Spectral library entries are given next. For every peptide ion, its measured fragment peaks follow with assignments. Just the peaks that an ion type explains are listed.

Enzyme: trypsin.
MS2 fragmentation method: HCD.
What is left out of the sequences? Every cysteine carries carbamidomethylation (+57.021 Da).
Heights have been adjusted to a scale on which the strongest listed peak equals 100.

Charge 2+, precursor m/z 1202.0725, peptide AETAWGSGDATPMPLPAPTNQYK
173.0927	6	a_2
201.0874	8	b_2
216.0984	4	internal-TN
229.1020	4	internal-PM
284.1241	10	b_3-H2O
302.1345	13	b_3
310.1760	7	y_2
355.1613	23	b_4-H2O
373.1717	14	b_4
439.2367	5	internal-PMPL
441.2078	6	internal-PTNQ
531.2562	6	a_5
552.2800	6	y_4
559.2488	10	b_5
598.2648	6	b_6-H2O
607.3265	6	internal-PMPLPA
685.2893	5	b_7-H2O
750.3799	75	y_6
821.4196	6	y_7
875.3587	8	b_9
901.4497	7	y_8-NH3
918.4698	100	y_8
928.3950	8	b_10-H2O
1029.4390	11	b_11-H2O
1128.6046	48	y_10
1259.6559	7	y_11
1356.7031	64	y_12
1457.7515	7	y_13
1458.7428	11	y_13 13C
1844.8707	18	y_18
Probability correct: 99%

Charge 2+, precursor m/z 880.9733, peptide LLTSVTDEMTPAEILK
129.1023	9	y_1-H2O
130.0862	6	y_1-NH3
147.1127	14	y_1
159.1126	7	internal-SV-CO
169.0974	8	internal-PA
171.0766	15	internal-TS-H2O
187.1078	6	internal-SV
189.0868	12	internal-TS
199.1807	67	a_2
201.1238	8	internal-VT
227.1753	63	b_2
243.1338	8	internal-EI
260.1960	14	y_2
270.1453	37	internal-TPA
288.1555	12	internal-TSV
298.1399	32	internal-PAE
310.2117	12	b_3-H2O
328.2229	16	b_3
346.1260	9	internal-TDE
373.2823	15	y_3
397.2444	28	b_4-H2O
399.1850	10	internal-TPAE
401.2398	7	internal-LTSV
415.2558	8	b_4
496.3139	19	b_5-H2O
502.3214	8	y_4
524.3088	13	internal-PAEIL
670.4138	92	y_6
771.4617	36	y_7
902.4996	27	y_8
1013.5387	8	y_9-H2O
1031.5452	25	y_9
1146.5686	40	y_10
1229.6135	8	y_11-H2O
1247.6193	100	y_11
1346.6854	17	y_12
1433.7227	25	y_13
1534.7551	20	y_14
Probability correct: 99%